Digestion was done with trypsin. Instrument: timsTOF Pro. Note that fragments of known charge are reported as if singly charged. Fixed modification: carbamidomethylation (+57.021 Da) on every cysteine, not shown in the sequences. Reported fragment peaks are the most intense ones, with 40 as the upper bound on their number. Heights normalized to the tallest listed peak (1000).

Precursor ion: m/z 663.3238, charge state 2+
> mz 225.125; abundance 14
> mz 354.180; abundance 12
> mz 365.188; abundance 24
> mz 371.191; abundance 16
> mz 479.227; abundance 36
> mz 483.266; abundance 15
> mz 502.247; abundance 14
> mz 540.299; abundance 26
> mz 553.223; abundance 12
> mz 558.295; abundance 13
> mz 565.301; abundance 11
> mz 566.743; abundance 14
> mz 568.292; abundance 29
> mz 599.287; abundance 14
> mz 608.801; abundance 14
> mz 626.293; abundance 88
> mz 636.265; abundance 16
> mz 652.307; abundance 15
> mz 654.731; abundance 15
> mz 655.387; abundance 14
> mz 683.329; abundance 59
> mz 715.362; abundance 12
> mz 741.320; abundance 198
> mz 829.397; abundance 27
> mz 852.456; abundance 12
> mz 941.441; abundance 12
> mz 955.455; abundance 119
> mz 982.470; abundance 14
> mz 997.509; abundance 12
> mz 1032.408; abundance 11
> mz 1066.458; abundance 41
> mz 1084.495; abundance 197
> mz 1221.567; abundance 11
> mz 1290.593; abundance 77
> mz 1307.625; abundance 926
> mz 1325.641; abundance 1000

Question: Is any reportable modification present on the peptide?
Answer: Yes, it carries hydroxyisobutyrylation on K4.

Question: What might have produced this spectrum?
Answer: QLEK[+86.0368]DFNSMK
Reliability: probable

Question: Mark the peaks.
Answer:
ion	m/z
b2-NH3	225.125
y3	365.188
b3	371.191
y4	479.227
b4-NH3	568.292
y9^2	599.287
y5	626.293
b5-NH3	683.329
y6	741.320
b6-H2O	829.397
y7	955.455
y8	1084.495
parent	1325.641

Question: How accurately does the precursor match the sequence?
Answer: The deviation from the calculated m/z of 663.3239 is -0.2 ppm.